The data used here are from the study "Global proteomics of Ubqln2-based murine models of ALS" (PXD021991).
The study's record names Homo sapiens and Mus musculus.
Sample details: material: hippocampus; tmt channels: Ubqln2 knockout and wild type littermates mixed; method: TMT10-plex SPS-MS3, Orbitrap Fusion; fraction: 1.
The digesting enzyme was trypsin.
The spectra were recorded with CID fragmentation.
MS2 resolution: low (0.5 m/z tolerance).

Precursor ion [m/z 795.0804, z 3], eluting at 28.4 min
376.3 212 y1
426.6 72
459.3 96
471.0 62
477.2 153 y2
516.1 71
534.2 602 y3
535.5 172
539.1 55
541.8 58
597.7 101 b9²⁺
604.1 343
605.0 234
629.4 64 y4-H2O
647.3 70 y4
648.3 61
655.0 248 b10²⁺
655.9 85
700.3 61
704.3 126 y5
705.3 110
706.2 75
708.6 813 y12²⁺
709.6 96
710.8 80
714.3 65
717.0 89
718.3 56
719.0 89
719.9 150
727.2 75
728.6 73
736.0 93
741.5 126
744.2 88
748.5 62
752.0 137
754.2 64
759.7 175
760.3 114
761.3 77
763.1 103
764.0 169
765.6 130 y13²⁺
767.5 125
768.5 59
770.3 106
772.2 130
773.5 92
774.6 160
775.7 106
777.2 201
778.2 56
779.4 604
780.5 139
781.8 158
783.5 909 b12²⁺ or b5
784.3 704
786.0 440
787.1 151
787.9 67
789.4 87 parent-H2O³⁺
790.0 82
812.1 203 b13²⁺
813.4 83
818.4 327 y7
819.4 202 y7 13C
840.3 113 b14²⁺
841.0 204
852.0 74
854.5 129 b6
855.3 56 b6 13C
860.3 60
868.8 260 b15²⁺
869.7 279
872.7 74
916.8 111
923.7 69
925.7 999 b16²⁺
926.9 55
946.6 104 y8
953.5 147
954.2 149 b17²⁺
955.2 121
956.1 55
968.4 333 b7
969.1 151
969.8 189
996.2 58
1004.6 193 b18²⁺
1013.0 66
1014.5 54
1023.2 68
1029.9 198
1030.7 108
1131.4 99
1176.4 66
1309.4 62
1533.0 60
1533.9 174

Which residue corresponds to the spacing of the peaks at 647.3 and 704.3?
With a residue mass of 57.0, glycine (G) matches the gap of 57.0.

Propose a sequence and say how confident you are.
(+229.16)-LHSTDANPQDEQGGGLGTK(+229.16) - confident

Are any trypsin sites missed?
No, none.

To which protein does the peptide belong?
PR domain zinc finger protein 8 (Prdm8, Q8BZ97, Mus musculus), residues 181 to 199.

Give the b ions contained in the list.
b6, b7, b9, b10, b13, b14, b15, b16, b17 and b18.